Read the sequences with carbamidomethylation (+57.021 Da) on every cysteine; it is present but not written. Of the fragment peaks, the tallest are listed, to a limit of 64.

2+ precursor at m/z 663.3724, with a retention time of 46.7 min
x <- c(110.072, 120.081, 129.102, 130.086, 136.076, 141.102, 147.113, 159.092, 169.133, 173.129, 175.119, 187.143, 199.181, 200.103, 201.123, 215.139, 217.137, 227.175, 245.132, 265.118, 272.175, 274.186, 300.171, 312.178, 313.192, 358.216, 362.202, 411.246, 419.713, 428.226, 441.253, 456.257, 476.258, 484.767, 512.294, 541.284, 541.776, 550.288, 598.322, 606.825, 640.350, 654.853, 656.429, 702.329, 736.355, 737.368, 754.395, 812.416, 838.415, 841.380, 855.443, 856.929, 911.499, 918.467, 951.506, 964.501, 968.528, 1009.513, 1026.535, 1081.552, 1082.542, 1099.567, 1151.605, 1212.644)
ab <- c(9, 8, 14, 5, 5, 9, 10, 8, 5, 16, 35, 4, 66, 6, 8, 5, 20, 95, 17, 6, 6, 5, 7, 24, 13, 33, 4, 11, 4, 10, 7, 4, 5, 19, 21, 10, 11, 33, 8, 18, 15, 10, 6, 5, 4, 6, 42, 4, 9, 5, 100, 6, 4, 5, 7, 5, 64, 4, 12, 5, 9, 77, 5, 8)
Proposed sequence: ILMLTNQTVHR (0.99)
Modifications: none
Precursor error: +1.3 ppm
Intensity explained: 82%
Bonds covered: 10 of 10
Organism: Homo sapiens
Order not fixed by the main ion series: none
Marked peaks:
y7 855.443
b2 227.175
y9 1099.567
a2 199.181
y8 968.528
y6 754.395
y1 175.119
y9++ 550.288
b3 358.216
y2 312.178
y4 512.294
internal LM-CO 217.137
y8++ 484.767
y10++ 606.825
internal LM 245.132
internal TV-CO 173.129
y5 640.350
y9-NH3++ 541.776
y3 411.246
parent-NH3++ 654.853
y7++ 428.226
y9-H2O++ 541.284
y7-NH3 838.415
imm H 110.072
y9-NH3 1082.542
y10 1212.644
internal TV 201.123
y10-NH3++ 598.322
y8-NH3 951.506
y6-NH3 737.368
y8-NH3++ 476.258
internal LT 215.139
y9-H2O 1081.552
internal LT-CO 187.143
y7-NH3++ 419.713

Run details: Taxonomy: Homo sapiens. Which fragmentation method? HCD.